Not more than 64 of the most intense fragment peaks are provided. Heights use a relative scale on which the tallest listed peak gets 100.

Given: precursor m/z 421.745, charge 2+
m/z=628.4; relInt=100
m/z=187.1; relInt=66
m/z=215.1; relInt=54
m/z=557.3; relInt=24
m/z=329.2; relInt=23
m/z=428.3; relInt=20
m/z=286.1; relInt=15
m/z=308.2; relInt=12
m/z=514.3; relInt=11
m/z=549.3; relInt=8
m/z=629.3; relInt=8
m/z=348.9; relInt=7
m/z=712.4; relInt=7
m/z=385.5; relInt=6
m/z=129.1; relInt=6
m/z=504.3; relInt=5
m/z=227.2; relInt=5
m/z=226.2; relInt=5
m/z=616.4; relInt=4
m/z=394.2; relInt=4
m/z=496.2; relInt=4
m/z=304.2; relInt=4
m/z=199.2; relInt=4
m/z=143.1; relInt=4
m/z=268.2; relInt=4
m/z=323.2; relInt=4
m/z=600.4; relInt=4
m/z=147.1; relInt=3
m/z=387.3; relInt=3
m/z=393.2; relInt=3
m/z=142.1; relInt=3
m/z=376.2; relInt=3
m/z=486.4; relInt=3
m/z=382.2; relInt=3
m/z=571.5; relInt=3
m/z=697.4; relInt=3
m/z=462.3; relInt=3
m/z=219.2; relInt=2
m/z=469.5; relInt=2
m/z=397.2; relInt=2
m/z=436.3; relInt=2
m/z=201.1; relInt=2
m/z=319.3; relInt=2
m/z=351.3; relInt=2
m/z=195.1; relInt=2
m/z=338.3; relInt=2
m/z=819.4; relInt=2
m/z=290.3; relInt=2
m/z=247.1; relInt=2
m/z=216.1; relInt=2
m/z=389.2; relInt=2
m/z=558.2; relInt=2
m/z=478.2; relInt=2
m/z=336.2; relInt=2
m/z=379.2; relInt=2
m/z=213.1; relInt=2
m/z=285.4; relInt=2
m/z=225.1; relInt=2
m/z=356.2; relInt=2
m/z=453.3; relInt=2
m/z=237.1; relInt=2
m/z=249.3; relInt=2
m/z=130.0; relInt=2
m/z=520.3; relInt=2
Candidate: TLAEVPGR
Probability correct: 99%
Modified residues: none
Molecular formula: C36H63N11O12
Calculated monoisotopic mass: 841.4658 Da
Explained intensity: 66%
Bonds covered: 4 of 7
Stretches of unproven order: T1-L2, P6-R8
Matched peaks:
y6	628.4
a2	187.1
b2	215.1
y5	557.3
y3	329.2
y4	428.3
b3	286.1
b5	514.3
y6+i	629.3
b5-H2O	496.2
b3-H2O	268.2
a4	387.3
b4-H2O	397.2
y5+i	558.2

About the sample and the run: Sample organism: Leishmania donovani. Recorded for this sample: strain: HU3; material: promastigote cells; time: mid-logarithmic growth phase; medium: RPMI with 10% fetal bovine serum and hemin. The proteins were cleaved with trypsin. MS used: LTQ Orbitrap Velos. Fragments were measured at unit resolution, so match them within 0.5 m/z.